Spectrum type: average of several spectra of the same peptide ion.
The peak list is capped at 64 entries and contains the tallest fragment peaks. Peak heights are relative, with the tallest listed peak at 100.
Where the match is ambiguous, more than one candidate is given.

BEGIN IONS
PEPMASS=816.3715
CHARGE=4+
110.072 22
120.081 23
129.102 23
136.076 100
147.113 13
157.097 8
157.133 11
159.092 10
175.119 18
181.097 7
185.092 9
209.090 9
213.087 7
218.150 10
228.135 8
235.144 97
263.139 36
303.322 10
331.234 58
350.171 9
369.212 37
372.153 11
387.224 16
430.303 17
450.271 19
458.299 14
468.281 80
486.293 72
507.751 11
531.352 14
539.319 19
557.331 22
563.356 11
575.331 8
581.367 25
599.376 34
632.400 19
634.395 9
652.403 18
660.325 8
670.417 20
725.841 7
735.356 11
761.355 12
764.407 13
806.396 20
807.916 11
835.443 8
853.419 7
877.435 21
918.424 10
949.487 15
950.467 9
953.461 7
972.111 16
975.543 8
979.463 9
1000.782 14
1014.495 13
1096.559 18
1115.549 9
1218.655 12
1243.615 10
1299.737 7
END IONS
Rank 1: YVSPDEFDEM[Oxidation]KAEALAMGFTHAAC[Carbamidomethyl]GPFVR, probability 98%
Mods: oxidation on M10 and carbamidomethylation on C24; Chemical formula: C144H212N36O45S3; From protein: Lipoyl synthase (lipA, P60716); Organism: Escherichia coli; Residues the ladder does not order: Y1-V2, P4-K11, A12-E13, A14-L15, G18-F19, G25-V28
What each peak is: Imm-H (110.072) | Imm-F (120.081) | Imm-Y (136.076) | y(1) (175.119) | a(2) (235.144) | b(2) (263.139) | b(3) (350.171) | y(9)++ (507.751) | y(5) (575.331) | y(12)++ (660.325) | y(13)++ (725.841) | y(6) (735.356) | y(14)++ (761.355) | y(7) (806.396) | y(16)++ (853.419) | y(8) (877.435) | y(18)++ (953.461) | y(27)+++ (1000.782) | y(9) (1014.495) | y(10) (1115.549)

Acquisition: The sample originates from Escherichia coli. Ion dissociation was performed by HCD.